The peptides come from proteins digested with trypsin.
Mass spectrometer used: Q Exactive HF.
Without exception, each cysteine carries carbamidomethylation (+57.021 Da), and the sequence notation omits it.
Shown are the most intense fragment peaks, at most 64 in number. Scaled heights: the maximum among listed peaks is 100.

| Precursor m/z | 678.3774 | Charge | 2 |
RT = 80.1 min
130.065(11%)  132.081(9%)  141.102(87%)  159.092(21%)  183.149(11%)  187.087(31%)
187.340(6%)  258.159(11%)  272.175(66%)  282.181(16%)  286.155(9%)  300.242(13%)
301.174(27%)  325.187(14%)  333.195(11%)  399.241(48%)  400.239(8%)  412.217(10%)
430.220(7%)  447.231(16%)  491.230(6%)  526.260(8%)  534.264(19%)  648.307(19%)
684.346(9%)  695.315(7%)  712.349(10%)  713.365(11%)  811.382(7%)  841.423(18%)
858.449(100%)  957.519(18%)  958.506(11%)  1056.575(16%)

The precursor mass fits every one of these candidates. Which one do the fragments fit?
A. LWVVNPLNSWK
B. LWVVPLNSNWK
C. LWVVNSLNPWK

B, which is LWVVPLNSNWK. In terms of matched b and y ions, the counts are 6 for A, 8 for B and 5 for C.

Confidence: confident, 99%
Ion assignments:
* 333.195 = y2 +WK
* 447.231 = y3 +N
* 534.264 = y4 +S
* 648.307 = y5 +N
* 858.449 = y7 +PL
* 957.519 = y8 +V
* 1056.575 = y9 +V
* 399.241 = b3 +LWV
* 841.423 = y7-17
* 272.175 = a2
* 258.159 = internal-WV-28
* 286.155 = internal-WV
* 325.187 = internal-PLN
* 412.217 = internal-PLNS
* 526.260 = internal-PLNSN
* 159.092 = W immonium